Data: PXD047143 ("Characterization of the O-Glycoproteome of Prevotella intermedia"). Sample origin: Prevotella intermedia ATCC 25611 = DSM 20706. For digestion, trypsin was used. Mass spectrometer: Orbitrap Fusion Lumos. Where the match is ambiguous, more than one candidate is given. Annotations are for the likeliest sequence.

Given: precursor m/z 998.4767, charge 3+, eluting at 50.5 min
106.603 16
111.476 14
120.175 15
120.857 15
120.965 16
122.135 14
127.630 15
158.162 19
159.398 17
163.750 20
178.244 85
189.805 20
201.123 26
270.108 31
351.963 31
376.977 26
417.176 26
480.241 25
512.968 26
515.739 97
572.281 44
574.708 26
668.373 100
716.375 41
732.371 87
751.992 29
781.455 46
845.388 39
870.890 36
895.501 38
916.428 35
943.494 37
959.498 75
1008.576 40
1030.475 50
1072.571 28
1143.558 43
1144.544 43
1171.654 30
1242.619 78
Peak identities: 732.371 [y6], 959.498 [y8 +NL], 1072.571 [y9 +L], 845.388 [b7], 916.428 [b8 +A], 1030.475 [b9 +N], 515.739 [b9(2+)], 1143.558 [b10 +L], 572.281 [b10(2+)], 1242.619 [b11 +V], 668.373 [y6-CH4SO], 781.455 [y7-CH4SO], 895.501 [y8-CH4SO], 1171.654 [y10-CH4SO], 870.890 [b16-H2O(2+)], 201.123 [a2], 270.108 [int(GPD)]
Interpretation: DLIDNHHANLVC(+57.02)GPDSYLNLPEM(+15.99)IAR (highly likely, 90%)
PTMs: carbamidomethylation on C12 and oxidation on M23
Formula: C128H201N37O42S2
Calculated mass: 2992.4171 Da
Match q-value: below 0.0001
Protein's organism: Prevotella intermedia
Observed mass: 2992.408 Da
Order not shown by the fragments: D1-H7, C12-Y17, N19-L20, P21-R26